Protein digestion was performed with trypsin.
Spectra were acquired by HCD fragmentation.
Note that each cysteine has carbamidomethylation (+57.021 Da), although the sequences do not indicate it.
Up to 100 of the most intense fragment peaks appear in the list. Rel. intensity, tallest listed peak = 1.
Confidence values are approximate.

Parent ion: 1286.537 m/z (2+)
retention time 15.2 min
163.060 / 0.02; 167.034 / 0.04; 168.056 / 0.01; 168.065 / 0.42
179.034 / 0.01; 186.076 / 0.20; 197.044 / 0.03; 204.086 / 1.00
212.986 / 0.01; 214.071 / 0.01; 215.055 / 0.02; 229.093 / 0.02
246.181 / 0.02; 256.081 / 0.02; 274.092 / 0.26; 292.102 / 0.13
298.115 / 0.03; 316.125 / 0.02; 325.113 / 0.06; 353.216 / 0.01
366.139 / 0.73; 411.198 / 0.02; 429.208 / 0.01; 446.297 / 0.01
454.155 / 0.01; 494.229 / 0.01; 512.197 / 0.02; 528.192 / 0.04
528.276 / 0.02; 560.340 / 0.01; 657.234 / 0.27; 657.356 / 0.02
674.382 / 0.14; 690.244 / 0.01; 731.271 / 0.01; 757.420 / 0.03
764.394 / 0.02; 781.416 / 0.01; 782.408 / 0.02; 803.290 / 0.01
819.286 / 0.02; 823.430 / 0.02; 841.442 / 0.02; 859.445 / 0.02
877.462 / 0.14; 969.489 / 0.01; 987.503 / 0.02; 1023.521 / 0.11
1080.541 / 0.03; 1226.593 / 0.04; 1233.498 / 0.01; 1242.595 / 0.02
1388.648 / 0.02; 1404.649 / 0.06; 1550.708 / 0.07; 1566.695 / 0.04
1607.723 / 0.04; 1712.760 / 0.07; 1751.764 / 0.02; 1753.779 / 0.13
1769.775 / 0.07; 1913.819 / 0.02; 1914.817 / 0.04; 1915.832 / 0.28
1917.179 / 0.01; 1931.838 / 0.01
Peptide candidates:
1) GGN(HexNAc4Hex4Fuc1NeuAc1)LSVK [90%]
Mods: an N-glycan of composition HexNAc4Hex4Fuc1NeuAc1 on N3
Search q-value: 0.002
Measured neutral mass: 2571.059 Da
Stretches of unproven order: L4-S5
Interpreted peaks:
168.065: ox HexNAc-2H2O
186.076: ox HexNAc-H2O
204.086: ox HexNAc
229.093: b3+
246.181: y2+
274.092: ox NeuAc-H2O
292.102: ox NeuAc
366.139: ox HexHexNAc
411.198: b5-H2O+
429.208: b5+
446.297: y4+
512.197: ox HexHexNAcFuc
528.192: ox Hex2HexNAc
528.276: b6+
560.340: y5+
657.234: ox HexHexNAcNeuAc
674.382: Y0+
877.462: Y1+
1023.521: Y1+Fuc+
1080.541: Y2+
1226.593: Y2+Fuc+
1242.595: Y3+
1404.649: Y4+
1566.695: Y5+